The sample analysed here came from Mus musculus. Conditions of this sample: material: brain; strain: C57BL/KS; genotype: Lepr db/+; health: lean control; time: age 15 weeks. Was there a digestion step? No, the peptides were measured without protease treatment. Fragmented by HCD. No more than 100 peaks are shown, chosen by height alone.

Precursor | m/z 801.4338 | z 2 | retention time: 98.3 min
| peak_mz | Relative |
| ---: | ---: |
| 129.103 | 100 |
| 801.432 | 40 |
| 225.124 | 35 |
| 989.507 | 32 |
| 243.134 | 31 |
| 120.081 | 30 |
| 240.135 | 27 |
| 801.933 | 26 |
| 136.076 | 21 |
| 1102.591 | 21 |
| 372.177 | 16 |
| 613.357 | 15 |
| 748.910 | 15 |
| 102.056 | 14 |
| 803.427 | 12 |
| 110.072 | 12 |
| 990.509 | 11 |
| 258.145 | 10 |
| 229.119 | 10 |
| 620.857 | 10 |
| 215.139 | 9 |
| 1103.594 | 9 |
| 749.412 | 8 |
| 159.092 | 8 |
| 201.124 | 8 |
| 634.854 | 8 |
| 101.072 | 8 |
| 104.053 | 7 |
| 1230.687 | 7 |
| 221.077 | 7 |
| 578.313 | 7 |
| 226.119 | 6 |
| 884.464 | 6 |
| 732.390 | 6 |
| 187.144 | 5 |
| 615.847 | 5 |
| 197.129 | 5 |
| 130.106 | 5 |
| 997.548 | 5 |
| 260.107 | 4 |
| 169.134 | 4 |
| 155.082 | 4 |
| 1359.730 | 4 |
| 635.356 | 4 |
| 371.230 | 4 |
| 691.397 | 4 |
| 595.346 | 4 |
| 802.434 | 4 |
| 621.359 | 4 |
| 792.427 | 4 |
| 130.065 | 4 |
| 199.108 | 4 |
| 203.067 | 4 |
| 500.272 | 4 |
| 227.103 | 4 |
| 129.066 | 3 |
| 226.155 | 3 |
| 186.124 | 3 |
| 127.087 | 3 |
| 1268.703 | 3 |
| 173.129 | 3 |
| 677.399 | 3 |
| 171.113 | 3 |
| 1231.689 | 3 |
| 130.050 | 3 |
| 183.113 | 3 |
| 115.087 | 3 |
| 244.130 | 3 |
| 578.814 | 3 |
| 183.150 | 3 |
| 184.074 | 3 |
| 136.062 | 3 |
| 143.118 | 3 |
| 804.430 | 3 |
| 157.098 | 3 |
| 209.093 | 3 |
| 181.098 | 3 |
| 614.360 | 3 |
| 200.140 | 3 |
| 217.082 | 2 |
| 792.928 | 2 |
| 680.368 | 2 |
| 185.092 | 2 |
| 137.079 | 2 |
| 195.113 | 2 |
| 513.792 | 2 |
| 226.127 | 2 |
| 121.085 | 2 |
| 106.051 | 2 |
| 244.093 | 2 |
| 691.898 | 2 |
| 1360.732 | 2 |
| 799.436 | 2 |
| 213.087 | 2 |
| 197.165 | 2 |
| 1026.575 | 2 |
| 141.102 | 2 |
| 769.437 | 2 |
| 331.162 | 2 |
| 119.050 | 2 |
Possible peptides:
#1 [+42.0106]-SIEKIWAREILDS (0.99)
PTMs: acetylation on the N-terminus
Elemental formula: C72H116N18O23
Theoretical neutral mass: 1600.8461 Da
Precursor error: +4.4 ppm
Bonds covered: 12 of 12
Protein match: Gamma-enolase (Eno2, P17183)
Organism: Mus musculus
Observed mass: 1600.853 Da
Order not fixed by the main ion series: none
Matched peaks: 102.056 (a(1)+), 106.051 (y(1)+), 130.050 (b(1)+), 159.092 (imm. W), 201.124 (LD-CO internal), 203.067 (y(2)-H2O+), 215.139 (a(2)+), 221.077 (y(2)+), 225.124 (b(2)-H2O+), 226.127 (b(2)-H2O+ isotope), 229.119 (LD internal), 240.135 (EK-H2O internal), 243.134 (b(2)+), 258.145 (EK internal), 371.230 (IEK internal), 372.177 (b(3)+), 500.272 (b(4)+), 513.792 (b(8)++), 578.313 (b(9)++), 578.814 (b(9)++ isotope), 595.346 (b(5)-H2O+), 613.357 (b(5)+), 614.360 (b(5)+ isotope), 615.847 (y(10)++), 634.854 (b(10)++), 635.356 (b(10)++ isotope), 680.368 (y(11)++), 691.397 (b(11)++), 691.898 (b(11)++ isotope), 732.390 (y(6)+), 748.910 (b(12)++), 749.412 (b(12)++ isotope), 792.427 (p-H2O++), 792.928 (p-H2O++ isotope), 799.436 (b(6)+), 801.432 (p++), 801.933 (p++ isotope), 802.434 (p++ 2nd isotope), 803.427 (y(7)+), 804.430 (y(7)+ isotope), 989.507 (y(8)+), 990.509 (y(8)+ isotope), 1026.575 (b(8)+), 1102.591 (y(9)+), 1103.594 (y(9)+ isotope), 1230.687 (y(10)+), 1231.689 (y(10)+ isotope), 1268.703 (b(10)+), 1359.730 (y(11)+), 1360.732 (y(11)+ isotope)